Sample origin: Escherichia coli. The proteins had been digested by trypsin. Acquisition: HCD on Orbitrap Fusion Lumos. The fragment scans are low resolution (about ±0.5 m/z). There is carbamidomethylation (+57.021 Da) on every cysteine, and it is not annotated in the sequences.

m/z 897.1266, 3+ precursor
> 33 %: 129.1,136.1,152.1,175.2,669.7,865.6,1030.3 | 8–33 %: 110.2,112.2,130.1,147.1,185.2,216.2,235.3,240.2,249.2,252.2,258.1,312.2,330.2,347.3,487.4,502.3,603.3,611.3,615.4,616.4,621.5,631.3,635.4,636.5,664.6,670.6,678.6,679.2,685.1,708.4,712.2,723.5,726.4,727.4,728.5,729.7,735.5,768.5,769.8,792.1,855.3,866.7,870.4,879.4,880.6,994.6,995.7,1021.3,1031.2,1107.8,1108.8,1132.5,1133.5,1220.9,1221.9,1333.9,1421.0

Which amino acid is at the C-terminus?
Arginine, i.e. R.

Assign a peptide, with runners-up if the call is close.
TNYDHPSAMDHSLLLEHLQALKR
Probability correct: 99%

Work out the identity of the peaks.
y2(2+) at 152.1 | immonium Y at 136.1 | y18(2+) at 1030.3 | y1 at 175.2 | y7 at 865.6 | b12-H2O(2+) at 669.7 | y9 at 1107.8 | b13-H2O(2+) at 726.4 | y6 at 728.5 | b5 at 631.3 | y10 at 1220.9 | y8 at 994.6 | b2 at 216.2 | immonium H at 110.2 | y5 at 615.4 | y7 M+1 at 866.7 | y9 M+1 at 1108.8 | b10 at 1132.5 | b11(2+) at 635.4 | y4 at 487.4 | b14(2+) at 792.1 | y10 M+1 at 1221.9 | b13(2+) at 735.5 | y12 at 1421.0 | y6 M+1 at 729.7 | y11 at 1333.9 | y18-H2O(2+) at 1021.3 | b10 M+1 at 1133.5

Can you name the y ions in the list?
y1, y2, y4, y5, y6, y7, y8, y9, y10, y11, y12 and y18.